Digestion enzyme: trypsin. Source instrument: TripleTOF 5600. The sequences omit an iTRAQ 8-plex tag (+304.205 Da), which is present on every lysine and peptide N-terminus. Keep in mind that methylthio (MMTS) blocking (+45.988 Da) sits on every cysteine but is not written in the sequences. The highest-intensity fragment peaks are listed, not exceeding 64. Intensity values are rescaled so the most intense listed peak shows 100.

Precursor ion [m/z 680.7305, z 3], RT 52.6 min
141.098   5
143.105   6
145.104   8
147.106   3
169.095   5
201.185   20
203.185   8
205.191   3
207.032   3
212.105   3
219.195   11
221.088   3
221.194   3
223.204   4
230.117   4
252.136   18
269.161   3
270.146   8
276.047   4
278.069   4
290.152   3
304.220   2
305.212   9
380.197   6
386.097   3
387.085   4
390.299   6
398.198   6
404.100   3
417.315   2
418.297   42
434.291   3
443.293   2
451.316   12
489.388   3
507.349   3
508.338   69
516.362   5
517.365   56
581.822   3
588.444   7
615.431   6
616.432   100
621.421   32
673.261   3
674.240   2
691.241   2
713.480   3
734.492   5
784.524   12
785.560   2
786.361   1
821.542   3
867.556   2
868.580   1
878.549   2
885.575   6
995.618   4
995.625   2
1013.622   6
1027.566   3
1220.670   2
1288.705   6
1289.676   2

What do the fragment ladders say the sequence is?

Precursor neutral mass is 2039.170 Da (m/z 680.7305, charge state 3+).

Take water plus a proton (19.018) as the start and read the y series from the C-terminus:
y1 451.316: +432.298 = K(+304.21)
y2 508.338: +57.022 = G
y3 621.421: +113.083 = L/I
y5 821.542: +200.121 = a gap consistent with L/I + S, or T + V
y6 878.549: +57.007 = G
From the final y ion to the full peptide (MH+): 1161.63 = a gap of unknown composition

b-ion ladder, read starting at the N-terminus, from a single proton (1.007):
b1 418.297: +417.290 = L/I with the terminal +304.21
b2 517.365: +99.068 = V
b3 616.432: +99.067 = V
b4 713.480: +97.048 = P
b5 784.524: +71.044 = A
b6 885.575: +101.051 = T
b7 1013.622: +128.047 = Q

From b 1013.622, y 878.549 and the neutral mass: 149.01 = C(+45.99)

Combined: LVVPATQCG[200.121 Da]LGK. These steps give only the mass of each gap. I and L are not distinguished.

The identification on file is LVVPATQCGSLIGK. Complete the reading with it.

Gap 200.121 -> SL (200.116)
Peptide mass: 2039.173 Da (calculated).

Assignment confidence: near certain
Fragment annotation:
451.32	y1
508.34	y2
621.42	y3
821.54	y5
878.55	y6
1027.57	y7
418.30	b1
517.37	b2
616.43	b3
713.48	b4
784.52	b5
885.58	b6
1013.62	b7
434.29	y1-NH3
867.56	b6-H2O
995.62	b7-H2O
1289.68	b10-NH3
390.30	a1
588.44	a3
169.10	internal PA
252.14	internal PAT-H2O
270.15	internal PAT
305.21	tag ion